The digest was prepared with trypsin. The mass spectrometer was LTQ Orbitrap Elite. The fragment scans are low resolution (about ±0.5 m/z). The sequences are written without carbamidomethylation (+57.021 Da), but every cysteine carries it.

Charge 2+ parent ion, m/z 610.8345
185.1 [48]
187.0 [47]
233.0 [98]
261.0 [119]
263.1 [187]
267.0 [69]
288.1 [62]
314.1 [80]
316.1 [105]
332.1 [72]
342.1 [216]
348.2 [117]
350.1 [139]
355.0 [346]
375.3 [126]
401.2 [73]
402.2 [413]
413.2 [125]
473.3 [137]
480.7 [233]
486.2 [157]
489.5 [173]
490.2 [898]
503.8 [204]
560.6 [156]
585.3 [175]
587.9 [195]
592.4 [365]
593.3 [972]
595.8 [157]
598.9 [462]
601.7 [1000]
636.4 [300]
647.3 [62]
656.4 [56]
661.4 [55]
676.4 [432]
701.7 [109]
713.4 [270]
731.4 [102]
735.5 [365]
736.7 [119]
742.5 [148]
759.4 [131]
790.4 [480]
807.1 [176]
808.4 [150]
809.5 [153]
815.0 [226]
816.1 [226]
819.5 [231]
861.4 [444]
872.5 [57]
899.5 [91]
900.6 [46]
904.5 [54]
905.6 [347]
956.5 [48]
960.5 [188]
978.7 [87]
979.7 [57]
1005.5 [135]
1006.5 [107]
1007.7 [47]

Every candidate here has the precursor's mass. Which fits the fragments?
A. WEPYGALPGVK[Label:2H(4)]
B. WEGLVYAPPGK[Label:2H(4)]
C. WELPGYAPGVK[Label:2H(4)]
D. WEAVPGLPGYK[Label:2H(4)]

WEGLVYAPPGK[Label:2H(4)], candidate B. b and y ions with a match: 5 for A, 9 for B, 3 for C and 5 for D.

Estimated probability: 99%
Annotation:
ion	m/z
b2	316.1
y4	402.2
y5	473.3
b4	486.2
b5	585.3
precursor-H2O++	601.7
y6	636.4
y7	735.5
b7	819.5
y9	905.6